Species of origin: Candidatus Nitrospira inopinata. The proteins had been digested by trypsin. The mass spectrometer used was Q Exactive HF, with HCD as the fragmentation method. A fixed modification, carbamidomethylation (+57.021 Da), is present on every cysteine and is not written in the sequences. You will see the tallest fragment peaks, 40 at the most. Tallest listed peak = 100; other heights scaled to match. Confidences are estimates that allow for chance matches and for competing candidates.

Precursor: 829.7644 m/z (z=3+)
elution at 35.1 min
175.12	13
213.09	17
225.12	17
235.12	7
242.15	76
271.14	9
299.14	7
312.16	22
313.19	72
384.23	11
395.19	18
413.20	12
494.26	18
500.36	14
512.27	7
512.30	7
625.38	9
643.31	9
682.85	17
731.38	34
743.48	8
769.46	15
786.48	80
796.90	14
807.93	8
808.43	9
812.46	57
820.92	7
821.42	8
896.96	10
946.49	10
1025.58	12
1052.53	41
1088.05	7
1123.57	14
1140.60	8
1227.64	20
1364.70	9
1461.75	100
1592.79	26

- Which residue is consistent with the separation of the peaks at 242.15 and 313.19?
  A difference of 71.04 is observed; it matches alanine (A), residue mass 71.04.

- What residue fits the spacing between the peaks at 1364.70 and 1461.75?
  Observed difference: 97.05. Matching residue: proline (P). Residue mass: 97.05.

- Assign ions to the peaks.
  1461.75 = y13, 242.15 = b2, 313.19 = b3, 1052.53 = y19++, 731.38 = y13++, 1592.79 = y14, 312.16 = internal PDV, 1227.64 = y11, 213.09 = internal PD, 225.12 = b2-NH3, 682.85 = y12++, 796.90 = y14++, 175.12 = y1, 1025.58 = y9, 413.20 = internal PDVT, 384.23 = b4, 896.96 = y16++, 946.49 = y17++, 271.14 = internal QAA, 625.38 = y5, 1364.70 = y12, 643.31 = internal PDVTVM, 1140.60 = y10, 512.27 = internal PDVTV, 235.12 = internal PH, 1088.05 = y20++, 512.30 = y4

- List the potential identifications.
  LQAAPDVTVMPHSDTEAVIHTVR - high, 99%

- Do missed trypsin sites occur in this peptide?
  No missed cleavages.

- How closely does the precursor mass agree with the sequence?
  +5.1 ppm, based on a calculated m/z of 829.7602.

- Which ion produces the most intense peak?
  You are looking at y13 at m/z 1461.75, which corresponds to the last 13 residues (PHSDTEAVIHTVR), charge 1+.